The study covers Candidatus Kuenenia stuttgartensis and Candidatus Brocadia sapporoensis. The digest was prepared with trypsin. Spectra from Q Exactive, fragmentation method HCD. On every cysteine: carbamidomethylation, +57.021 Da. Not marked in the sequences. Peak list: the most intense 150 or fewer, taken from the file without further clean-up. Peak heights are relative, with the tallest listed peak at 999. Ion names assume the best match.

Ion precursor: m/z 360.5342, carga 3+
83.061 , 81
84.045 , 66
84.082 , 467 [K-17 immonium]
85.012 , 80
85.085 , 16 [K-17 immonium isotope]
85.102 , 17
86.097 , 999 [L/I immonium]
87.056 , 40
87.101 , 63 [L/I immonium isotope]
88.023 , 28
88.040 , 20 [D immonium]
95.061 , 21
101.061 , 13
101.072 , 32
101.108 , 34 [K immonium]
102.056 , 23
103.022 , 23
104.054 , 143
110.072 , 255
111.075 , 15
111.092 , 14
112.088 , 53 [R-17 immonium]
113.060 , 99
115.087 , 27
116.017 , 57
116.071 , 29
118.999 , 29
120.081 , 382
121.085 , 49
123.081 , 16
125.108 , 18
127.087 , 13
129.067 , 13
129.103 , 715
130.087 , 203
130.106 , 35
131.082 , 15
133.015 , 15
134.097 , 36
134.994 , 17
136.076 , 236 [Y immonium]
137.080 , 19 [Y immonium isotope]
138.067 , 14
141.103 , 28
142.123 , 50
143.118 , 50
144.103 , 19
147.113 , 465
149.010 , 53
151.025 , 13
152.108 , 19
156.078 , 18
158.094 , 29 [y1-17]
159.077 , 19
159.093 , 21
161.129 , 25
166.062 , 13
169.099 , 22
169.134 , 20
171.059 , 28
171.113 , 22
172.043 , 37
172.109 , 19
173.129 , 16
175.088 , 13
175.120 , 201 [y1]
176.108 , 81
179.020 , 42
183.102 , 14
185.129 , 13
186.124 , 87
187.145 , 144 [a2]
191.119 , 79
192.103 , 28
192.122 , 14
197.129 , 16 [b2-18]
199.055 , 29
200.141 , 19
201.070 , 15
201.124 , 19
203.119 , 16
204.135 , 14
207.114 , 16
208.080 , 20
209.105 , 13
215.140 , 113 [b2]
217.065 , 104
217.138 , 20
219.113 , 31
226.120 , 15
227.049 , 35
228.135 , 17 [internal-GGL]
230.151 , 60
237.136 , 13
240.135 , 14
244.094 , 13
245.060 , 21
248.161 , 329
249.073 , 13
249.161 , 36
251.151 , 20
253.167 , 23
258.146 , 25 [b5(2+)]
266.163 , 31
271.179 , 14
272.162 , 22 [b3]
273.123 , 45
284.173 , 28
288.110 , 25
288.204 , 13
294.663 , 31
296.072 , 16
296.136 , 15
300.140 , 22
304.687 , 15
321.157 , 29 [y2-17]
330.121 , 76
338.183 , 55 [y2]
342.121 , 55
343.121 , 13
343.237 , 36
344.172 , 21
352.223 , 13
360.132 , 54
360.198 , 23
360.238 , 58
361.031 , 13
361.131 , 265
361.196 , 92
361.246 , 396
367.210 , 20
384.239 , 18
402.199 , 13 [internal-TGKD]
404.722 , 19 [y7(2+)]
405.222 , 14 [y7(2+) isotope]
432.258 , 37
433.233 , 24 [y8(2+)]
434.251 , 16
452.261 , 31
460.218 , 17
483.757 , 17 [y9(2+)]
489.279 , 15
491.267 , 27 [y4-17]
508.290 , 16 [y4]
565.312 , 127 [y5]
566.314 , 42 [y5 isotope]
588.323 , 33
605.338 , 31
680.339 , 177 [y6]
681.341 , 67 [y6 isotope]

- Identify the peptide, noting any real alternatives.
  1. LTGKDGGLYR 99%

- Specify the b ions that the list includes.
  b2, b3 and b5.

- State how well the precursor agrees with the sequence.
  Theoretical m/z = 360.5330, thus error = +3.4 ppm.

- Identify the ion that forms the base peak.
  The signal at m/z 86.097 corresponds to L/I immonium, namely the immonium ion of leucine or isoleucine.

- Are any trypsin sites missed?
  After K4; 1 in total.